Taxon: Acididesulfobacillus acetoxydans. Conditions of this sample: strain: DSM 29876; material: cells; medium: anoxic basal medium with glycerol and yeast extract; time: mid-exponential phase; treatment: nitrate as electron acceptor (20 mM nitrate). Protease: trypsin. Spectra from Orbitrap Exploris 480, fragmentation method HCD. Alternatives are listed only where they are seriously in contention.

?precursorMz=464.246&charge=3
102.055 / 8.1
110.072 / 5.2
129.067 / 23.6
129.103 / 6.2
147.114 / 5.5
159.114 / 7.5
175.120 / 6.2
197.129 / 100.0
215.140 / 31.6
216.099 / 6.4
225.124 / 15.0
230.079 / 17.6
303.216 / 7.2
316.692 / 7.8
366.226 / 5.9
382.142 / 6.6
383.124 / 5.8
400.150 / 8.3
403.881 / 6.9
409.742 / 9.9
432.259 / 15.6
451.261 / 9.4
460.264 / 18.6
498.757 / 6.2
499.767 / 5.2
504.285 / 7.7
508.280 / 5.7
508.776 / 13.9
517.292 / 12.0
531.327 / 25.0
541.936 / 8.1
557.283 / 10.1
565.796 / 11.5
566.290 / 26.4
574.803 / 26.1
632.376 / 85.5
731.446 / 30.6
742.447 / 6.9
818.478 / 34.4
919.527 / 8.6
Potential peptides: {"EIDNTSVTVERK": "99%"}
Mods: none
Theoretical neutral mass: 1389.7100 Da
Matched intensity: 67%
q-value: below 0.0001
Protein match: Electron transfer flavoprotein small subunit (DEACI_2541, A0A8S0WZA0)
Position in protein: 152-163
Organism: Acididesulfobacillus acetoxydans
Observed mass: 1389.716 Da
Marked peaks: {"102.06": "a1", "129.10": "y1-H2O", "147.11": "y1", "215.14": "a2", "216.10": "int NT", "225.12": "b2-H2O", "230.08": "int DN", "303.22": "y2", "316.69": "y5++", "366.23": "y6++", "409.74": "y7++", "432.26": "y3", "451.26": "y8-H2O++", "460.26": "y8++", "508.28": "y9-H2O++", "508.78": "y9-NH3++", "517.29": "y9++", "531.33": "y4", "565.80": "y10-H2O++", "566.29": "y10-NH3++", "574.80": "y10++", "632.38": "y5", "731.45": "y6", "818.48": "y7", "919.53": "y8"}